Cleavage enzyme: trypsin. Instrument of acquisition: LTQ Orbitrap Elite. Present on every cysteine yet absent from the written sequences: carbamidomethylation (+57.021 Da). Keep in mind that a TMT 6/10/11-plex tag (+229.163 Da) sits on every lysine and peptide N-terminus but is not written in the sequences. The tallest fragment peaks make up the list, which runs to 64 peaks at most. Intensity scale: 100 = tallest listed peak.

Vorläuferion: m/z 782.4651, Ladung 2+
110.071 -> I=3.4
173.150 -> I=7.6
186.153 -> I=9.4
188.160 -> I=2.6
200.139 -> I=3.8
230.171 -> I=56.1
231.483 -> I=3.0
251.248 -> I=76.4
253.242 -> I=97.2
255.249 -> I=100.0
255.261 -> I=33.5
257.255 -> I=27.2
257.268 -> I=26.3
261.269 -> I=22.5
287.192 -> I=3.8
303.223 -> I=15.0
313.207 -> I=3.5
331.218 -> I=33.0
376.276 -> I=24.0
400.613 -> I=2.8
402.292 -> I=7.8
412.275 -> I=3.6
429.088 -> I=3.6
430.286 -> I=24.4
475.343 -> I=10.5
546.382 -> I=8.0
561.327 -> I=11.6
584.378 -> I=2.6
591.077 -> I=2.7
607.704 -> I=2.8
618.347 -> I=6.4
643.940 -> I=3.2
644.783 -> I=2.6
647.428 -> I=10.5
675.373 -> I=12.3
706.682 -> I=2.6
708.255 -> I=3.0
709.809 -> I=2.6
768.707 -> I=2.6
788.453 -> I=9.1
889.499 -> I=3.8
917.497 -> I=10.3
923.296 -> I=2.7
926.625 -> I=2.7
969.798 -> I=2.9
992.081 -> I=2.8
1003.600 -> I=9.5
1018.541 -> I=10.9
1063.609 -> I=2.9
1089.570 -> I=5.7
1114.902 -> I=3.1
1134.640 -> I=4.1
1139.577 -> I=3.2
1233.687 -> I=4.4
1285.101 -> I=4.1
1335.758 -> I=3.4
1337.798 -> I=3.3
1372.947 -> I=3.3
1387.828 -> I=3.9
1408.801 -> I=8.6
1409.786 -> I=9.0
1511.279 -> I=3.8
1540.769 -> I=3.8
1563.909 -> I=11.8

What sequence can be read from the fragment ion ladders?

For the precursor at m/z 782.4651 in charge state 2+, the neutral mass is 1562.916 Da.

The y series goes from the C-terminus, and its starting value is water plus a proton (19.018):
y1 376.276: +357.258 = K(+229.16)
y2 475.343: +99.067 = V
y3 546.382: +71.039 = A
y4 647.428: +101.046 = T
y? 1003.600: +356.172 = residues not identified by this step
y? 1134.640: +131.040 = M
Difference between MH+ and the last y ion: 429.28 = possibly L/I + S, or T + V, after taking off the terminal +229.16 (order not shown)

b series, read from the N-terminus, starting from a proton (1.007):
b1 331.218: +330.211 = T with the terminal +229.16
b2 430.286: +99.068 = V
b3 561.327: +131.041 = M
b4 618.347: +57.020 = G
b5 675.373: +57.026 = G
b6 788.453: +113.080 = L/I
b7 917.497: +129.044 = E
b8 1018.541: +101.044 = T
b9 1089.570: +71.029 = A
Gap between the last b ion and the whole peptide (MH+, less water): 456.34 = possibly K(+229.16) + V (order not shown)

The peptide that matches is TVMGGLETAVK, with a calculated mass of 1562.911 Da. Note that the steps do not separate L from I.

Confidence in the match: 99%
Assignments:
230.171	tag ion
303.223	a1+
331.218	b1+
376.276	y1+
402.292	a2+
412.275	b2-H2O+
430.286	b2+
475.343	y2+
546.382	y3+
561.327	b3+
618.347	b4+
647.428	y4+
675.373	b5+
788.453	b6+
889.499	a7+
917.497	b7+
1003.600	y8+
1018.541	b8+
1089.570	b9+
1134.640	y9+
1563.909	p+